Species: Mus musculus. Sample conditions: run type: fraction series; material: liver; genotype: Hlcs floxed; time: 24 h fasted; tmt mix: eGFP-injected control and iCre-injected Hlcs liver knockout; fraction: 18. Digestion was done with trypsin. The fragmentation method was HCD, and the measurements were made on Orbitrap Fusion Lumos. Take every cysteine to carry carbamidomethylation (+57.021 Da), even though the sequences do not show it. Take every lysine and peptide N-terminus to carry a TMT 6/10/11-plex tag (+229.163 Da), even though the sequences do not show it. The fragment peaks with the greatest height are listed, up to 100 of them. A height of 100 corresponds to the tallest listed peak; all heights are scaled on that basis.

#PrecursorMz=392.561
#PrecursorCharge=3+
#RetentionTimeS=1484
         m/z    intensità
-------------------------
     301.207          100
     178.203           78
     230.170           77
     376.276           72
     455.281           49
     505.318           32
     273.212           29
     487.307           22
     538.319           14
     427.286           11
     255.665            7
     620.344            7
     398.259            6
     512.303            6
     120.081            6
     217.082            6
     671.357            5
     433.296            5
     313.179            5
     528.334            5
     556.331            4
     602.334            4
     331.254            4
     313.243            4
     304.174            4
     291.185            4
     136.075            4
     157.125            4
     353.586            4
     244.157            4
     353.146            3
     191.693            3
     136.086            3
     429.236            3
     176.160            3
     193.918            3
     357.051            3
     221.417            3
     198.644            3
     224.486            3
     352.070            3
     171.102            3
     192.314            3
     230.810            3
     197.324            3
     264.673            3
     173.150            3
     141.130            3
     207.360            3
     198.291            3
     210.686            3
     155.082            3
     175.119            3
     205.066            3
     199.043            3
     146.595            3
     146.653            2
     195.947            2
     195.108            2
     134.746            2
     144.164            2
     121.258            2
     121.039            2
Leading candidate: APGTDEK
Confidence: firm
Monoisotopic mass: 1174.6599 Da
Intensity explained: 67%
Bond coverage: 6 of 6
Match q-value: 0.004
Protein match: Metal cation symporter ZIP14 (Slc39a14, Q75N73)
Protein positions: 295-301
Organism: Mus musculus
Neutral mass: 1174.661 Da
Residues the ladder does not order: none
Peak annotations: {"155.082": "int(PG)", "217.082": "int(TD)", "230.170": "tag ion", "244.157": "y2-H2O++", "273.212": "a1", "301.207": "b1", "376.276": "y1", "398.259": "b2", "427.286": "a3", "429.236": "y6-H2O++", "455.281": "b3", "487.307": "y2-H2O", "505.318": "y2", "528.334": "a4", "538.319": "b4-H2O", "556.331": "b4", "602.334": "y3-H2O", "620.344": "y3", "671.357": "b5"}